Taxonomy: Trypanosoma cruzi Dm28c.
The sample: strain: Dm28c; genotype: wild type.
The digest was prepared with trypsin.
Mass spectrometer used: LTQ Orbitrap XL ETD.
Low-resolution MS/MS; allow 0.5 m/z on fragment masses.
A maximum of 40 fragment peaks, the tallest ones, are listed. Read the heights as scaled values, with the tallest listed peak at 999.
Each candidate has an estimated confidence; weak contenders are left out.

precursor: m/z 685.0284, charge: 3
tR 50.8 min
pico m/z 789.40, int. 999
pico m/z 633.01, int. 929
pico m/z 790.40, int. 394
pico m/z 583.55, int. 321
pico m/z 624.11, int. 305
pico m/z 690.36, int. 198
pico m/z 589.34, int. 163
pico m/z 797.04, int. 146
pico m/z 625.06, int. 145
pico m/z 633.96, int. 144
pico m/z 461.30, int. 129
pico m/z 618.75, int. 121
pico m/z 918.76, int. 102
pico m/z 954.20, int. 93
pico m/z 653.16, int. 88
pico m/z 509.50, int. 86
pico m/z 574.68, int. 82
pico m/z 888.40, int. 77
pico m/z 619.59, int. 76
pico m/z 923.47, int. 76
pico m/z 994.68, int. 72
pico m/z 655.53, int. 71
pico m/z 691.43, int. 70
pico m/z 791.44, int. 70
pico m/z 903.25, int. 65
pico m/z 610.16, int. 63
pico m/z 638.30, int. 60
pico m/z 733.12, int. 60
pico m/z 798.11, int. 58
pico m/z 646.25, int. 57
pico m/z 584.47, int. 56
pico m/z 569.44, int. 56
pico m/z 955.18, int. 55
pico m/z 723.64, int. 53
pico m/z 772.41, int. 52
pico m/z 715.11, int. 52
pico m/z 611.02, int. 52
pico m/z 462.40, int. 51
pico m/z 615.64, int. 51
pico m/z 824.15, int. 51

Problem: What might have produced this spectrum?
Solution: TFPHLEVVAGNVVTQDQAK
Assignment confidence: high, 99%
Competing matches: none

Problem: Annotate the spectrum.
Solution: 789.40 is y7 | 633.01 is b12(2+) | 790.40 is y7 iso1 | 583.55 is b11(2+) | 624.11 is b12-H2O(2+) | 690.36 is y6 | 589.34 is y5 | 797.04 is b15(2+) | 461.30 is y4 | 918.76 is b17(2+) | 954.20 is b18(2+) | 888.40 is y8 | 923.47 is b8 | 994.68 is b9 | 691.43 is y6 iso1 | 903.25 is y17(2+) | 733.12 is b14(2+) | 772.41 is y7-NH3

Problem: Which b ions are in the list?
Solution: b8, b9, b11, b12, b14, b15, b17 and b18.

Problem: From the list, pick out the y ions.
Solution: y4, y5, y6, y7, y8 and y17.